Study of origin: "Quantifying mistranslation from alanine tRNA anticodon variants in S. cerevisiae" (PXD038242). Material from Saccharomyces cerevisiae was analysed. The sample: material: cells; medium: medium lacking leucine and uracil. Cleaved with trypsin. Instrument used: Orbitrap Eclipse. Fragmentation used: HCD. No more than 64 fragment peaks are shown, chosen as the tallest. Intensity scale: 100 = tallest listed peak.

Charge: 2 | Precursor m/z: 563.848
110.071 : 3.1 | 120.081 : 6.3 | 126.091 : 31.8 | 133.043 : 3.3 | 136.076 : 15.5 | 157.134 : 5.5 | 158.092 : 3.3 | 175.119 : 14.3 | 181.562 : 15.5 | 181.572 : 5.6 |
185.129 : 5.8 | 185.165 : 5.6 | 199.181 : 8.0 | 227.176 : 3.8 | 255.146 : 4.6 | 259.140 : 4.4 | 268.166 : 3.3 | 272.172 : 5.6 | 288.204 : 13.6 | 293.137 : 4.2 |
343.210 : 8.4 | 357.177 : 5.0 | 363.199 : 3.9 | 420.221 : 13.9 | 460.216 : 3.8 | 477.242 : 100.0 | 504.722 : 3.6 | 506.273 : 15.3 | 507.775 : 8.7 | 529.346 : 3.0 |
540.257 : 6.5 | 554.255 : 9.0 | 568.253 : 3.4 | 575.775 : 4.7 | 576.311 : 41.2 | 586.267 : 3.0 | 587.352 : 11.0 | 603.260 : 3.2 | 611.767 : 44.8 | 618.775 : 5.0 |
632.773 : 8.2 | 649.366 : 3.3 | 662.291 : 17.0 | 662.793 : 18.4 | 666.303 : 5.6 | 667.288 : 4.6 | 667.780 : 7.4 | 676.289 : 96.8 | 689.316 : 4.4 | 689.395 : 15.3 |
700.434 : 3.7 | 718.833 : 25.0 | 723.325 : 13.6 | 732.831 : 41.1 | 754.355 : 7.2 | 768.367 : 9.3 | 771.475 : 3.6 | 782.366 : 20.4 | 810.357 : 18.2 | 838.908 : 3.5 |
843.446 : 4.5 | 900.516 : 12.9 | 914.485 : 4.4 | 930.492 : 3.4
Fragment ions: 175.119: y1; 288.204: y2; 529.346: y5; 771.475: y7; 900.516: y8; 227.176: b2; 158.092: y1-NH3; 199.181: a2
Possible sequences:
1. IIEELLAGIR | 90%
Modifications: none | Bond coverage: 5 of 9 | Protein's organism: Saccharomyces cerevisiae